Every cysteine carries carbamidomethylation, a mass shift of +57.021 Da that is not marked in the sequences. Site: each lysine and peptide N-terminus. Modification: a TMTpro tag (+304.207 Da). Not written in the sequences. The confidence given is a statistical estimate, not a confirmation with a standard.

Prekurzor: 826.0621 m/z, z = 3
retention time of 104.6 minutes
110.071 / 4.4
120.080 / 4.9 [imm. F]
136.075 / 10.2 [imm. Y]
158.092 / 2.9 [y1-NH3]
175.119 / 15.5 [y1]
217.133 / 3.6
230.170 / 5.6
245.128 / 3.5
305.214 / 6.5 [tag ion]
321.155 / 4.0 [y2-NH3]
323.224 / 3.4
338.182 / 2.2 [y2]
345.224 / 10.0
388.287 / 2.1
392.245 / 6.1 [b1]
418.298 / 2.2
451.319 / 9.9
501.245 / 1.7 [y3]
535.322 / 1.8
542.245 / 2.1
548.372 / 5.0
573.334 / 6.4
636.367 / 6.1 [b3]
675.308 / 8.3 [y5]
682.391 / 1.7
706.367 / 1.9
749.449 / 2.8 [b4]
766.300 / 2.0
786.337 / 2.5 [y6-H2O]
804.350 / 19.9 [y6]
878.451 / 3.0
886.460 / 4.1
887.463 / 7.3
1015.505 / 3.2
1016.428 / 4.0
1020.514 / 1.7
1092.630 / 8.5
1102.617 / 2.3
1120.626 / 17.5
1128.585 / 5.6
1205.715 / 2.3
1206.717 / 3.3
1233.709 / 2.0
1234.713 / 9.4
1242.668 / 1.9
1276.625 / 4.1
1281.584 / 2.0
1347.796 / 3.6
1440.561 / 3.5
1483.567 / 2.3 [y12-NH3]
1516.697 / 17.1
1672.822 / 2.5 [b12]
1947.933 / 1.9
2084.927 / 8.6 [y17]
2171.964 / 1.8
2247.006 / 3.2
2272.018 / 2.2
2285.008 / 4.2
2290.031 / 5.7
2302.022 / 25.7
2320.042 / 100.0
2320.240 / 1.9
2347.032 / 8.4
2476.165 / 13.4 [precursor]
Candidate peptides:
1) SPFLQVFNNSPDESSYYR plus a sodium ion in place of a proton (+21.982 Da), site not determined	0.40

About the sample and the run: The biological source of the sample is Mus musculus. Sample details: material: chondrocytes; extract: total protein (unenriched); fraction: 01. Digestion protease: trypsin. The peptides were measured on Orbitrap Fusion Lumos.